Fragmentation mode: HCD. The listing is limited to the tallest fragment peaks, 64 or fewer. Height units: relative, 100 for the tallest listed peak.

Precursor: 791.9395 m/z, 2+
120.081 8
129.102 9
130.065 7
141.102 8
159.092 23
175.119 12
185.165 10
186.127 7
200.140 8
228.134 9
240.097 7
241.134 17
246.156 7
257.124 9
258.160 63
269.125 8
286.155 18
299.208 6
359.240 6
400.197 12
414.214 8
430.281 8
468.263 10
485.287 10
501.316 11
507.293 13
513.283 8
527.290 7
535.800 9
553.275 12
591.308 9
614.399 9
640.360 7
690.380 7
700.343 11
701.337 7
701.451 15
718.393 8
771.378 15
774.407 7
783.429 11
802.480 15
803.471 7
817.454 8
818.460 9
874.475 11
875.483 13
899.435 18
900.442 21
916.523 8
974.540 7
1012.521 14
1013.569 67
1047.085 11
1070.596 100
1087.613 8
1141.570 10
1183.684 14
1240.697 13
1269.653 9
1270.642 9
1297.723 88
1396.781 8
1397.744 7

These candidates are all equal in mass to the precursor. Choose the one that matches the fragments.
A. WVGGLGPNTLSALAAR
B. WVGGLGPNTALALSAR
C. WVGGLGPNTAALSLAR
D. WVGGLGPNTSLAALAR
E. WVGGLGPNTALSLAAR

Best fit: D
Ion types: b and y; matched: 17 for A, 15 for B, 16 for C, 19 for D and 16 for E.

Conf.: 0.99
Peak identities:
1070.596: y11
1297.723: y14
1013.569: y10
258.160: a2
159.092: Imm-W
286.155: b2
802.480: y8
1183.684: y12
507.293: y10^2
1240.697: y13
175.119: y1
400.197: b4
783.429: p-NH3^2
501.316: y5
485.287: a5
535.800: y11^2
228.134: internal-GGL
614.399: y6
513.283: b5
1396.781: y15
916.523: y9
430.281: y4
269.125: internal-GPN
640.360: y14-H2O^2
690.380: y15-NH3^2
246.156: y2
527.290: y11-NH3^2
359.240: y3